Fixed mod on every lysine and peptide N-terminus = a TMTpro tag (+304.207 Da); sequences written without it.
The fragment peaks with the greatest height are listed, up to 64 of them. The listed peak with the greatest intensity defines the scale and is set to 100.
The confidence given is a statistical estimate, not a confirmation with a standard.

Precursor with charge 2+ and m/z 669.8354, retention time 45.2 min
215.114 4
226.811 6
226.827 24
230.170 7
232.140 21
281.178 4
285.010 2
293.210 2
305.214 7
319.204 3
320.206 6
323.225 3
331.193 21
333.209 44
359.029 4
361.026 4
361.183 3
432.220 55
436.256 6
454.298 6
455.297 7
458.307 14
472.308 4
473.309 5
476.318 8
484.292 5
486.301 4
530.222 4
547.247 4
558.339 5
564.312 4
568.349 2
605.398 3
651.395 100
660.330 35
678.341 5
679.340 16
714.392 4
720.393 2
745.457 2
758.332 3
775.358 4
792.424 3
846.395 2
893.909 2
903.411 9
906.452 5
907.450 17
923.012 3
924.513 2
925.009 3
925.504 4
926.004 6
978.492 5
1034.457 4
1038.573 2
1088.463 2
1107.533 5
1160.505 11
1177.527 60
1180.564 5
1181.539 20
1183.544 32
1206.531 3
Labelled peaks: y_2+ (232.140), y_3+ (361.183), y_4+ (432.220), y_5+ (547.247), y_6+ (660.330), y_7+ (775.358), y_8+ (846.395), y_9+ (903.411), b_1+ (436.256), b_3+ (564.312), b_4+ (679.340), b_5+ (792.424), b_6+ (907.450), b_7+ (978.492), b_8+ (1107.533), y_2-NH3+ (215.114), y_5-NH3+ (530.222), y_7-NH3+ (758.332), tag ion (305.214)
Call: MGADIDAEGR
Probability: 99%
Also possible: nothing close
Modified residues: only the fixed ones
Calculated monoisotopic mass: 1337.6570 Da
Mass error: -0.6 ppm
Intensity explained: 30%
Backbone bonds with an ion: 8 of 9
Source protein: Flagellar motor stator protein MotA (B9G79_03130, A0A1Z3N593)
Stretches of unproven order: G9-R10

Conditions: Species sampled: Bdellovibrio bacteriovorus HD100. Recorded for this sample: strain: HD100 and K-12 MG1655; material: cell pellet; genotype: wild type; medium: Ca/HEPES buffer. Digestion of the proteins employed trypsin. Note that the instrument was Orbitrap Fusion Lumos.